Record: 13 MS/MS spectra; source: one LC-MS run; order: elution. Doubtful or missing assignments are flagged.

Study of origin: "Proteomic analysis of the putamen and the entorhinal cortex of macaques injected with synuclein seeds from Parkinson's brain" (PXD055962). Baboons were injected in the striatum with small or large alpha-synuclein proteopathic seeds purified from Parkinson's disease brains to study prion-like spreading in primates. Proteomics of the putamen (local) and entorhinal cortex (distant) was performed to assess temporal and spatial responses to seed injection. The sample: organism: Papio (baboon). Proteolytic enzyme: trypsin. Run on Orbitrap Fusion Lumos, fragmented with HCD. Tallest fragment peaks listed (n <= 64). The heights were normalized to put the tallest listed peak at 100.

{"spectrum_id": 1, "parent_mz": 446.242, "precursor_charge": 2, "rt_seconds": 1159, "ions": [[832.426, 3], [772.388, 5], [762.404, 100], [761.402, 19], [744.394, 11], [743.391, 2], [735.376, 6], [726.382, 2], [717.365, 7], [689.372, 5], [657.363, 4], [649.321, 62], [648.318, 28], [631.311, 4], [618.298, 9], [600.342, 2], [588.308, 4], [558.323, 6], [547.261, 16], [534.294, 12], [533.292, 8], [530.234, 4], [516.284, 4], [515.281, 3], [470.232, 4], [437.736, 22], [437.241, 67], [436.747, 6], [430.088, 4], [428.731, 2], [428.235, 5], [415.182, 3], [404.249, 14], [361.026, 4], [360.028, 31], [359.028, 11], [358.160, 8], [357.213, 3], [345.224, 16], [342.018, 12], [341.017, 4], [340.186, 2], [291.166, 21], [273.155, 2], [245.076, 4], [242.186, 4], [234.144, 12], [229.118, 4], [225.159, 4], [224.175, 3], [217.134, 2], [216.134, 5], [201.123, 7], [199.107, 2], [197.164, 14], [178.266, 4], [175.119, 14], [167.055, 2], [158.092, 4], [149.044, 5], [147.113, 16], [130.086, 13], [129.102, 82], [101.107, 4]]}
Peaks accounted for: y1 = 175.119 | y3 = 345.224 | y5 = 588.308 | y6 = 735.376 | b4 = 547.261 | b5 = 618.298 | b6 = 717.365 | y1-NH3 = 158.092 | b4-NH3 = 530.234 | a6 = 689.372 | precursor-H2O++ = 437.241
Interpretation: RFQDAVR
Reliability: near certain, 99%
Modified residues: none
Share of listed intensity explained: 20%
Order not shown by the fragments: Q3-D4
Probable co-eluting peptide: KLDELGSK, charge 2, m/z 445.25; its peaks: y1 = 147.113 | y2 = 234.144 | b2 = 242.186 | y3 = 291.166 | b3 = 357.213 | y4 = 404.249 | y5 = 533.292 | y6 = 648.318 | b7 = 743.391 | y7 = 761.402

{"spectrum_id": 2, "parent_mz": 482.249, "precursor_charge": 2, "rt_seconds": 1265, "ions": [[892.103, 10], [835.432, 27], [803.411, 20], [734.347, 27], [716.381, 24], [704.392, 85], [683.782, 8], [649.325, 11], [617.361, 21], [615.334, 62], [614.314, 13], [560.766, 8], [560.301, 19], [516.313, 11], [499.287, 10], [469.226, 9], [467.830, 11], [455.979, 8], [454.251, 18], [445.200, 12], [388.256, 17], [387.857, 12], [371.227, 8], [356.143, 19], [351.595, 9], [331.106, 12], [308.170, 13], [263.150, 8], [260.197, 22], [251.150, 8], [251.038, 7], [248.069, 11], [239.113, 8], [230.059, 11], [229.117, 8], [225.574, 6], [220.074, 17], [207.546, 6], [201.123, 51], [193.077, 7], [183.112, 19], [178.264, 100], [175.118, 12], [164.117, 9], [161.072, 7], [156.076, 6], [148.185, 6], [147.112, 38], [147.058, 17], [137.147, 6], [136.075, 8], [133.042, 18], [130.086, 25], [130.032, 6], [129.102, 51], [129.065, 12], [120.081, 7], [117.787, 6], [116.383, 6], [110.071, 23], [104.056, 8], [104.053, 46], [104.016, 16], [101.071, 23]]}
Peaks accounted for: y1 = 147.112 | y2 = 260.197 | y3 = 388.256 | y4 = 516.313 | y5 = 617.361 | y6 = 704.392 | y7 = 835.432 | b2 = 129.065 | y1-H2O = 129.102 | y1-NH3 = 130.086 | y3-NH3 = 371.227 | y4-NH3 = 499.287 | a2 = 101.071 | internal STQQ = 445.200 | immonium M = 104.053
Interpretation: GAMSTQQIK
Reliability: near certain, 99%
Modified residues: none
Share of listed intensity explained: 36%
Order not shown by the fragments: G1-A2

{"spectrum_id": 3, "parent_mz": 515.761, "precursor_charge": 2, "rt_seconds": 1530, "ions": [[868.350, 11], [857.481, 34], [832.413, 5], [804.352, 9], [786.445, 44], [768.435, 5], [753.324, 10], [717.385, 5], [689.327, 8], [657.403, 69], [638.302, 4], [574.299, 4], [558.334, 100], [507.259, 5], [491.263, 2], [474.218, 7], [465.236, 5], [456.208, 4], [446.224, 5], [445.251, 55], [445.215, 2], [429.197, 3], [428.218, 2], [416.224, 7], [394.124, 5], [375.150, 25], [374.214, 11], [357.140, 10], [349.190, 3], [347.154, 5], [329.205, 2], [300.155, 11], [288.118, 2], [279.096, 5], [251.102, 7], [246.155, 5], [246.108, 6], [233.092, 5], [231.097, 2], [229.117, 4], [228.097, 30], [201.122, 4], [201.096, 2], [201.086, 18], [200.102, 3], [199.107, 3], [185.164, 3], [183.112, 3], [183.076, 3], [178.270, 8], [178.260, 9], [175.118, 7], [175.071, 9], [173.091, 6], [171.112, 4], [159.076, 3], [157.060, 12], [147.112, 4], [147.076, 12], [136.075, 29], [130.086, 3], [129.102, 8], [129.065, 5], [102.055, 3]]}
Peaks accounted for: y1 = 175.118 | y4 = 416.224 | y7 = 717.385 | y8 = 832.413 | y9++ = 465.236 | b2 = 199.107 | a2 = 171.112
Interpretation: TPDSTLPGSR
Reliability: very likely, 90%
Modified residues: none
Share of listed intensity explained: 5%
Order not shown by the fragments: S4-L6, P7-S9
Probable co-eluting peptide: SSAEVIAQAR, charge 2, m/z 516.28; its peaks: b2 = 175.071 | b3 = 246.108 | y2 = 246.155 | y3 = 374.214 | b4 = 375.150 | y4 = 445.251 | b5 = 474.218 | y5 = 558.334 | y6 = 657.403 | y7 = 786.445 | y8 = 857.481

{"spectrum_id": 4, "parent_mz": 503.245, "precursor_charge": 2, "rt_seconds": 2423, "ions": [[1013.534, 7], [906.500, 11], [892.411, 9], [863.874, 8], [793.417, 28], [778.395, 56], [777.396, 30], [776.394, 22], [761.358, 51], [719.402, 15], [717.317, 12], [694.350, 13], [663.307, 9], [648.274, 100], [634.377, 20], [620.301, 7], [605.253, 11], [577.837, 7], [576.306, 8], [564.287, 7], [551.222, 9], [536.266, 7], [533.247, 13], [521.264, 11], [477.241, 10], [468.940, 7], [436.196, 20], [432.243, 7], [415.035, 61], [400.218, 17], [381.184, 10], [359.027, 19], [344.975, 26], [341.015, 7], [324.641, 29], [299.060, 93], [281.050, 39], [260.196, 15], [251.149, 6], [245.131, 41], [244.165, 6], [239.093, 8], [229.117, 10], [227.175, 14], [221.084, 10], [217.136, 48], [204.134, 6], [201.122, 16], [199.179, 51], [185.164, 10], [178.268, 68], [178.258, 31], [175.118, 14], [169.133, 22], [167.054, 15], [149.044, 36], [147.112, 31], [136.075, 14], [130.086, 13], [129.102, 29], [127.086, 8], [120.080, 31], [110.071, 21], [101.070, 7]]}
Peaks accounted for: y1 = 175.118 | y3 = 436.196 | y4 = 551.222 | y5 = 648.274 | y5++ = 324.641 | y6 = 761.358 | y6++ = 381.184 | b2 = 245.131 | a2 = 217.136
Interpretation: LMLPDTC(+57.02)R
Reliability: near certain, 99%
Modified residues: carbamidomethylation on C7
Share of listed intensity explained: 23%
Order not shown by the fragments: L1-M2, T6-C7

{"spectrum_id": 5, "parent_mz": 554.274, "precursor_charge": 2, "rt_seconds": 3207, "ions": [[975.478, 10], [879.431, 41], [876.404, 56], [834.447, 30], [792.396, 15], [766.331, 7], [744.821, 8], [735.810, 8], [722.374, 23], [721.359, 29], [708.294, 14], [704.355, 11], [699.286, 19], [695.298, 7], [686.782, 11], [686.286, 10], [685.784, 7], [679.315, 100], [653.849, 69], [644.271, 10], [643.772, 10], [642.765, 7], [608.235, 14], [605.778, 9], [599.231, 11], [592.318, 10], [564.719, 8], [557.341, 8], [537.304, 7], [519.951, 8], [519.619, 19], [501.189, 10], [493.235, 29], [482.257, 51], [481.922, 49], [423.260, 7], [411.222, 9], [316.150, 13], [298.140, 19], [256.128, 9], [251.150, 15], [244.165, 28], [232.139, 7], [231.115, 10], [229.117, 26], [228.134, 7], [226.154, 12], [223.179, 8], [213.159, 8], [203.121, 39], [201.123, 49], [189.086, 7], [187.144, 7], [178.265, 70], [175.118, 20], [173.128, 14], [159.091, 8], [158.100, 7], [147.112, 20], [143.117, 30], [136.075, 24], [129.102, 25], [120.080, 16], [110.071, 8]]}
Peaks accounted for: y1 = 175.118 | y5 = 493.235 | y6 = 679.315 | y7 = 792.396 | y8 = 879.431 | b2 = 229.117 | b3 = 316.150 | y9-NH3 = 975.478 | b3-H2O = 298.140 | b4-H2O = 411.222 | a2 = 201.123 | immonium W = 159.091
Interpretation: DLSIWSSGSR
Reliability: near certain, 99%
Modified residues: none
Share of listed intensity explained: 27%
Order not shown by the fragments: D1-L2, S6-S9

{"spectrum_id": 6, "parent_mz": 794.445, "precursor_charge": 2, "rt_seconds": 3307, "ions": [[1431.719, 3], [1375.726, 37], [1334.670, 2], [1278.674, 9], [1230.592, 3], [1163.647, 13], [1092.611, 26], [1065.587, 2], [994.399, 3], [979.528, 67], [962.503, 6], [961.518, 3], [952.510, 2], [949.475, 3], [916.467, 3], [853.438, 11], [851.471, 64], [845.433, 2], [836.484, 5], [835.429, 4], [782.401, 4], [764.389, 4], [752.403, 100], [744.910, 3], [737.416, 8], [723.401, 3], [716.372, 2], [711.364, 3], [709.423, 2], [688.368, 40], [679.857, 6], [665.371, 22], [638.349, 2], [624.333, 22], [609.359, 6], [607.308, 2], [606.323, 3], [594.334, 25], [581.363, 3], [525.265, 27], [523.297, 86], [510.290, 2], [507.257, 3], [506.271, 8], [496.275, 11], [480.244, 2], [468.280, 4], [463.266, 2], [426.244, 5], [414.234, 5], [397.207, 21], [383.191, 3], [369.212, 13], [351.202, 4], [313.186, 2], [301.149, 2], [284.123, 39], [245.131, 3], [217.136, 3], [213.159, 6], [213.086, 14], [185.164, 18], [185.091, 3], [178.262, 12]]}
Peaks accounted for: y4 = 426.244 | y5 = 523.297 | y6 = 594.334 | y7 = 665.371 | y8 = 752.403 | y9 = 851.471 | y10 = 979.528 | y11 = 1092.611 | y12 = 1163.647 | y13 = 1278.674 | y14 = 1375.726 | y14++ = 688.368 | y15++ = 744.910 | b2 = 213.159 | b5 = 496.275 | b6 = 609.359 | b7 = 737.416 | b8 = 836.484 | b11 = 1065.587 | y5-NH3 = 506.271 | y10-H2O = 961.518 | y10-NH3 = 962.503 | y14-NH3++ = 679.857 | a2 = 185.164 | a5 = 468.280 | a6 = 581.363 | a7 = 709.423 | internal PD-CO = 185.091 | internal PD = 213.086 | internal PDA = 284.123 | internal ALQ = 313.186 | internal LPDA = 397.207 | internal PDALQ = 525.265 | internal PDALQV = 624.333
Interpretation: VLPDALQVSAAPPGPR
Reliability: near certain, 99%
Modified residues: none
Share of listed intensity explained: 86%
Order not shown by the fragments: P13-R16

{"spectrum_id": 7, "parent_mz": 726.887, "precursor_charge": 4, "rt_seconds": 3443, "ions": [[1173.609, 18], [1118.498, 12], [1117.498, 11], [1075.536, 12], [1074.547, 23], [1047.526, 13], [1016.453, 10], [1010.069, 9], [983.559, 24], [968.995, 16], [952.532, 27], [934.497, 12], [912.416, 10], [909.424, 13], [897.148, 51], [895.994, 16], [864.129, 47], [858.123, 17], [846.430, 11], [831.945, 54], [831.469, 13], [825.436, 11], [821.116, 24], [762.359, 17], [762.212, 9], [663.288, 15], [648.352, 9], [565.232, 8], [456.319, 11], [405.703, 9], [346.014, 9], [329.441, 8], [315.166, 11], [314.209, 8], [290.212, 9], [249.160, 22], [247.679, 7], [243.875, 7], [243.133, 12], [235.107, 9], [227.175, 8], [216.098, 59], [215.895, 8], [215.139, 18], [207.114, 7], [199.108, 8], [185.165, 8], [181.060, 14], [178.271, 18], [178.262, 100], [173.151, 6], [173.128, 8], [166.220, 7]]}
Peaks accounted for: y7 = 846.430 | y9 = 1074.547 | y10 = 1173.609 | y15++ = 831.945 | y16++ = 895.994 | y17++ = 952.532 | y22+++ = 821.116 | y23+++ = 864.129 | y23++++ = 648.352 | y24+++ = 897.148 | b2 = 216.098 | b3 = 315.166
Interpretation: SQVETDDLILKPGVVHVIDIDRGEEK
Reliability: very likely, 90%
Modified residues: none
Share of listed intensity explained: 39%
Order not shown by the fragments: S1-Q2, T5-I9, P12-H16, I18-D19, I20-K26

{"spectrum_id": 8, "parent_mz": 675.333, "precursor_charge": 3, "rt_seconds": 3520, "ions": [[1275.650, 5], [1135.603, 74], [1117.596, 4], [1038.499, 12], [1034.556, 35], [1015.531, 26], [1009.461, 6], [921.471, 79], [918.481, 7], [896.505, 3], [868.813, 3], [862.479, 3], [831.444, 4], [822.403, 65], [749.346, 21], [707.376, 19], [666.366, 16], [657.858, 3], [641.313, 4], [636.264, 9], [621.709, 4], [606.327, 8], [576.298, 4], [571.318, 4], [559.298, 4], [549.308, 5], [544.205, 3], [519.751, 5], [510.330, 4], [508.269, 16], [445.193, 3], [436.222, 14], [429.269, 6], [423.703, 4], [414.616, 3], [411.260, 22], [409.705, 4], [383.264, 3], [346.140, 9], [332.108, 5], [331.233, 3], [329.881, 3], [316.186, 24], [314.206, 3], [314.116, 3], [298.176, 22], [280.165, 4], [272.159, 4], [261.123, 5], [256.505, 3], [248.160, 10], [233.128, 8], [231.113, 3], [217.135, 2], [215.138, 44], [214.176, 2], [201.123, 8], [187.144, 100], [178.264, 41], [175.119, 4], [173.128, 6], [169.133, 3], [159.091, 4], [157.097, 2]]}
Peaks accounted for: y7 = 831.444 | y8 = 918.481 | y9 = 1015.531 | y9++ = 508.269 | y11 = 1275.650 | b5 = 636.264 | b6 = 749.346 | b7++ = 423.703 | b8 = 1009.461
Interpretation: NKDDYIPYPSIDEVVEK
Reliability: very likely, 90%
Modified residues: none
Share of listed intensity explained: 12%
Order not shown by the fragments: N1-Y5, I11-K17
Probable co-eluting peptide: TLTIVDTGIGMTK, charge 2, m/z 675.37; its peaks: b2 = 215.138 | y2 = 248.160 | b3 = 316.186 | b4 = 429.269 | y4 = 436.222 | y5 = 549.308 | y6 = 606.327 | y7 = 707.376 | y8 = 822.403 | y9 = 921.471 | y10 = 1034.556 | y11 = 1135.603

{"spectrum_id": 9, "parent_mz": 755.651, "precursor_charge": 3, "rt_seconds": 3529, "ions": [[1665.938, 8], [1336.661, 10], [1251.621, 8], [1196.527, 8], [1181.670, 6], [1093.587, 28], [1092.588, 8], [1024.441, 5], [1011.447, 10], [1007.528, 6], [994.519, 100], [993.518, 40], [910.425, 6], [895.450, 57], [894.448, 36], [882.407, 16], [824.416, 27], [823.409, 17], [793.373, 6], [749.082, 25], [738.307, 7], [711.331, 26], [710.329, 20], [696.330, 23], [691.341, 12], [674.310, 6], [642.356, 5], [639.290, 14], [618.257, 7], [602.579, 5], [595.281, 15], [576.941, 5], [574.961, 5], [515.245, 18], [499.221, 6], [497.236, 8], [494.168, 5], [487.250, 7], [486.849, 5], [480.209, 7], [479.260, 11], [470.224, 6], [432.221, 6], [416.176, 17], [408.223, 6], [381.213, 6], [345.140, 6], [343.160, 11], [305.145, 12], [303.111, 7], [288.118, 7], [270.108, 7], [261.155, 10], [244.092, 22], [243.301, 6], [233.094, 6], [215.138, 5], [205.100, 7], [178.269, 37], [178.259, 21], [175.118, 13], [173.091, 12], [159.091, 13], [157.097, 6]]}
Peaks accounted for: y1 = 175.118 | y3 = 432.221 | y4 = 595.281 | y5 = 696.330 | y6 = 882.407 | y7 = 1011.447 | y9 = 1196.527 | b2 = 233.094 | a2 = 205.100 | immonium W = 159.091
Interpretation: TMNDLEDSYGQEWTYEQR
Reliability: very likely, 90%
Modified residues: none
Share of listed intensity explained: 13%
Order not shown by the fragments: T1-M2, N3-Y9, G10-Q11, E16-Q17

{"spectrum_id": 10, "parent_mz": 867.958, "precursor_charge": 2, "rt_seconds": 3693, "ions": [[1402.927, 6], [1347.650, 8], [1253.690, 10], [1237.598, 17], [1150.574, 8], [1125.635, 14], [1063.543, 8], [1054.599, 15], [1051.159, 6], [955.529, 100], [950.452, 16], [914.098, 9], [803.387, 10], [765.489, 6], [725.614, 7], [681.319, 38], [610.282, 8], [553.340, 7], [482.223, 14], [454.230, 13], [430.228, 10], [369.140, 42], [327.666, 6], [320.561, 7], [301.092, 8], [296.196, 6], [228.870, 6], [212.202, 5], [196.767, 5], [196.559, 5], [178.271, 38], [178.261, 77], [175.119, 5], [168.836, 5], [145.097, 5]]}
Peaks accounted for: y1 = 175.119 | y9 = 955.529 | y10 = 1054.599 | y11 = 1125.635 | y12 = 1253.690 | b3 = 369.140 | b4 = 482.223 | b5 = 610.282 | b6 = 681.319 | a4 = 454.230
Interpretation: (-17.03)-QEQIQAVPLANSQAVR
Reliability: very likely, 90%
Modified residues: cyclisation to pyroglutamate on the N-terminus
Share of listed intensity explained: 47%
Order not shown by the fragments: Q1-Q3, P8-V15

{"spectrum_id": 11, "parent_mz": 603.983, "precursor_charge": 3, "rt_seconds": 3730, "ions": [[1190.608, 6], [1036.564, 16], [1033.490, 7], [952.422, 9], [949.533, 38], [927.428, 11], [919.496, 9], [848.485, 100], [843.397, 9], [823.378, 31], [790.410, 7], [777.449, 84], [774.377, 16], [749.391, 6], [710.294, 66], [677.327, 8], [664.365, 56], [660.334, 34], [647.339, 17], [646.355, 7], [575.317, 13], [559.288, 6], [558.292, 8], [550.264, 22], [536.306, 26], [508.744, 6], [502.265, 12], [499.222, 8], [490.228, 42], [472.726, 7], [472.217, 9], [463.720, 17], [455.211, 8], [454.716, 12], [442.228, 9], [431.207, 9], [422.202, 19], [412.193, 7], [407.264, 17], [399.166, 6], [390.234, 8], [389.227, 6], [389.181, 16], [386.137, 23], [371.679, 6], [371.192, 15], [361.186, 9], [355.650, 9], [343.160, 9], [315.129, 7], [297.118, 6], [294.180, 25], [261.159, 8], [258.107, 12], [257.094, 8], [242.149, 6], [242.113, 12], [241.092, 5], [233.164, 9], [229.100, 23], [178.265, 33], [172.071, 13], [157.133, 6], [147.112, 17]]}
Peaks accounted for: y1 = 147.112 | y8 = 949.533 | y9 = 1036.564 | b8 = 774.377 | b9++ = 431.207 | b9-H2O = 843.397 | b9-H2O++ = 422.202
Interpretation: KGAPGESFSKDPYVLSK
Reliability: toss-up, 60%
Probable co-eluting peptide: VAHALAEGLGVIAC(+57.02)IGEK, charge 3, m/z 603.33; its peaks: y6 = 677.327 | b8 = 749.391 | y7 = 790.410 | b10 = 919.496

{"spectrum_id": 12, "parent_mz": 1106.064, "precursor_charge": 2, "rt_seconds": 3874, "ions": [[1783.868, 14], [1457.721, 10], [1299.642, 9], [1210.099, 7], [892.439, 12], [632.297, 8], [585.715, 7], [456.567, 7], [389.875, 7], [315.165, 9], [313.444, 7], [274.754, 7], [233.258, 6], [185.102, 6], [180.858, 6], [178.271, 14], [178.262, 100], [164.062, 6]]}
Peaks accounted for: y13 = 1299.642 | y15 = 1457.721 | y19 = 1783.868 | y19++ = 892.439 | b4 = 315.165
Interpretation: SGVALPGTAGTPADSEAGLLEAAR
Reliability: toss-up, 60%

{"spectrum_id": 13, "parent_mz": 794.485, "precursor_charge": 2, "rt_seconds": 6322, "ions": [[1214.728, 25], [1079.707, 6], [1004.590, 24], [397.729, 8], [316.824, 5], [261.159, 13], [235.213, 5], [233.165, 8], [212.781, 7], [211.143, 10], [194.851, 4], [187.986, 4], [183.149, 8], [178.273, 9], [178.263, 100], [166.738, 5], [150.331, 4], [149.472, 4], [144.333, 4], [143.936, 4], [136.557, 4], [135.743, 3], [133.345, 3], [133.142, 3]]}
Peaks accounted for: y6++ = 397.729 | y8 = 1004.590 | y10 = 1214.728 | b2 = 261.159 | a2 = 233.165
Interpretation: LFLPLPLPLFVYR
Reliability: very likely, 90%
Modified residues: none
Share of listed intensity explained: 29%
Order not shown by the fragments: L1-F2, P4-L5, P6-L7, P8-R13